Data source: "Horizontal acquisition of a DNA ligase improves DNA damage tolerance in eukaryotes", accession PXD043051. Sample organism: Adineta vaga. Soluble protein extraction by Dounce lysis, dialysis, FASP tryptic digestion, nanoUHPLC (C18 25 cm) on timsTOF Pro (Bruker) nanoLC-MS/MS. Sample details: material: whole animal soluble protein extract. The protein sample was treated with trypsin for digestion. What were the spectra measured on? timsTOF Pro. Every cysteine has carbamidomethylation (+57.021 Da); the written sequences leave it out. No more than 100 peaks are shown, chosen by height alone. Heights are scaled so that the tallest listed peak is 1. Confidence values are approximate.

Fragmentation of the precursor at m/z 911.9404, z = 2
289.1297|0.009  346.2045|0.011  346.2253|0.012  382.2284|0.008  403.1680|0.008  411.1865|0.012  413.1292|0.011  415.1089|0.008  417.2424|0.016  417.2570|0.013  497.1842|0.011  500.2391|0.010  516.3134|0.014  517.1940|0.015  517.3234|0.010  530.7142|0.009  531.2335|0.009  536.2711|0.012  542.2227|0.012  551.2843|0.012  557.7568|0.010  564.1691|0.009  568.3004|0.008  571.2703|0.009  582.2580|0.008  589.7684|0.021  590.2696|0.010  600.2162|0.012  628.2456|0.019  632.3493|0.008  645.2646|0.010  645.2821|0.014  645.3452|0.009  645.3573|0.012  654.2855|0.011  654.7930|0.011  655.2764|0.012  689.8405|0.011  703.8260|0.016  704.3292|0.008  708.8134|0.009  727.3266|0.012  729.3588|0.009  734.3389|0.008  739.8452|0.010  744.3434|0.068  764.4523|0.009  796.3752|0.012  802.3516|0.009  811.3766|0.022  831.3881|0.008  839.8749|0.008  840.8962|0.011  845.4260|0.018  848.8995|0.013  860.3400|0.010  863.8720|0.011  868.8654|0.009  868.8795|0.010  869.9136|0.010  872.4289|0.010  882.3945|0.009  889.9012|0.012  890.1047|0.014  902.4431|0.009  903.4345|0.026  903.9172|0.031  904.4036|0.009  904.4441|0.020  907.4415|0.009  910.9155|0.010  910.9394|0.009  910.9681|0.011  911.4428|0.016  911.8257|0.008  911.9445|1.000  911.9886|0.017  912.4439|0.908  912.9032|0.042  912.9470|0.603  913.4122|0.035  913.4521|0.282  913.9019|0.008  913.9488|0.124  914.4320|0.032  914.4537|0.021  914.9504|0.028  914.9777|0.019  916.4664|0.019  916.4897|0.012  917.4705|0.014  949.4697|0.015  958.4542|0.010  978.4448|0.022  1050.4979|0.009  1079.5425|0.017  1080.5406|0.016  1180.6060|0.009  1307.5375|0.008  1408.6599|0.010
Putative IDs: {"KCNQNVYAAEEVAAAGK": "99%"}
Molecular formula: C76H123N23O27S
Mass error: -0.9 ppm
Share of listed intensity explained: 76%
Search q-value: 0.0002
Specificity: one end was not made by the enzyme
Fragment ions:
b2: 289.1297
y4: 346.2045
b3: 403.1680
y5: 417.2424
y6: 516.3134
b4: 531.2335
b10^2+: 589.7684
b10^2+ iso1: 590.2696
b5-NH3: 628.2456
b5: 645.2821
y7: 645.3573
b11^2+: 654.2855
b11^2+ iso1: 654.7930
b12^2+: 703.8260
b12^2+ iso1: 704.3292
b6-NH3: 727.3266
b6: 744.3434
y9: 845.4260
prec-NH3^2+: 903.4345
prec^2+: 911.9445
prec^2+ iso1: 912.4439
prec^2+ iso2: 912.9470
prec^2+ iso3: 913.4521
y10: 916.4664
y10 iso1: 917.4705
b8: 978.4448
y11: 1079.5425
y11 iso1: 1080.5406